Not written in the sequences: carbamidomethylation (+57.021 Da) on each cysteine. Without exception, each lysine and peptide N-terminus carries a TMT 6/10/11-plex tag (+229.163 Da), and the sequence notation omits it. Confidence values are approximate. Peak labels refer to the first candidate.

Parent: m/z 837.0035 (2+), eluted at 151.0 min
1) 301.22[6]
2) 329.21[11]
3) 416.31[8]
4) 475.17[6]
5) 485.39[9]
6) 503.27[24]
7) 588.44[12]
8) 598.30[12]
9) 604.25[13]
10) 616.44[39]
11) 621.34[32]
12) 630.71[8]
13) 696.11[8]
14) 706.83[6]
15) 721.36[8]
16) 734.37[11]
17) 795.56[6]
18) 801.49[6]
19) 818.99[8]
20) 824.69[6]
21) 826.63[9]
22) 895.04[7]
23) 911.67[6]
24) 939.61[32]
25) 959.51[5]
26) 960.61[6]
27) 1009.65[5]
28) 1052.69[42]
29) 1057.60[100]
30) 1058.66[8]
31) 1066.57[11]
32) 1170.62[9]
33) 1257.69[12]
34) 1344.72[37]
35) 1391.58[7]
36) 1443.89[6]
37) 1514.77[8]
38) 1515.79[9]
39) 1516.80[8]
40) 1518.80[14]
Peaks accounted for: y4+ = 621.34 | y5+ = 734.37 | y7+ = 960.61 | y8+ = 1057.60 | y9+ = 1170.62 | y10+ = 1257.69 | y11+ = 1344.72 | b1+ = 329.21 | b2+ = 416.31 | b3+ = 503.27 | b4+ = 616.44 | b6+ = 826.63 | b7+ = 939.61 | b8+ = 1052.69 | y4-NH3+ = 604.25 | b3-H2O+ = 485.39 | b4-H2O+ = 598.30 | a1+ = 301.22 | a3+ = 475.17 | a4+ = 588.44 | a7+ = 911.67 | y8+ 13C = 1058.66
What it could be:
1. VSSLPLLLPYWR - 99%
Modified residues: only the fixed ones; Calculated mass: 1671.9915 Da; Bond coverage: 8 of 11; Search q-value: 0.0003; Precursor neutral mass: 1671.992 Da

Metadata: Organism: Homo sapiens. The digest was prepared with trypsin. Precursors were fragmented using CID; instrument: Orbitrap Fusion Lumos. Fragment m/z values are accurate only to about 0.5.